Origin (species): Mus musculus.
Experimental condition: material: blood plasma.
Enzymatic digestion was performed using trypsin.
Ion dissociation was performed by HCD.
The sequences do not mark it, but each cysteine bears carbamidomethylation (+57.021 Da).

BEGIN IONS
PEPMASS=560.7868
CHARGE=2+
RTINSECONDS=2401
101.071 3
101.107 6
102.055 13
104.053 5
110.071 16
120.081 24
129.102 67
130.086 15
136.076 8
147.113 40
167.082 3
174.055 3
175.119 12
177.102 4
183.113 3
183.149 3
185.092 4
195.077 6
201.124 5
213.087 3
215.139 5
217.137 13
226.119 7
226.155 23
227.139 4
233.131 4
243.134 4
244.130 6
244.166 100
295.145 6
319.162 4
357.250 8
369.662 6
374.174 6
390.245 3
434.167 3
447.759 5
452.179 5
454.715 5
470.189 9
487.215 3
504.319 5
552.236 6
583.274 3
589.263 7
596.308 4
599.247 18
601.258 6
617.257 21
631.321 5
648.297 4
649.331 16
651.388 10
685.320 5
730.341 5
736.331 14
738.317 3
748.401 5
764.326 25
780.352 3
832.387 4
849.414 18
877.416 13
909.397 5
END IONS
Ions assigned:
* 244.17 = y2
* 129.10 = y1-H2O
* 147.11 = y1
* 764.33 = b6
* 120.08 = imm F
* 226.16 = y2-H2O
* 617.26 = b5
* 599.25 = b5-H2O
* 849.41 = a7
* 130.09 = y1-NH3
* 736.33 = a6
* 877.42 = b7
* 651.39 = y5
* 470.19 = b4
* 357.25 = y3
* 589.26 = a5
* 295.15 = internal FF
* 101.11 = imm K
* 244.13 = internal DK
* 447.76 = y7^2
* 452.18 = b4-H2O
* 504.32 = y4
* 227.14 = y2-NH3
* 101.07 = imm Q
* 390.25 = y6^2
Assignment: [Gln->pyro-Glu]-QDDKFFLPK (firm, 99%)
Chemical formula: C54H77N11O15
Theoretical neutral mass: 1119.5601 Da
Mass error: -0.9 ppm
Bonds covered: 7 of 8
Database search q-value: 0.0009
Organism: Mus musculus
Observed mass: 1119.559 Da
Order taken from the database: Q1-D2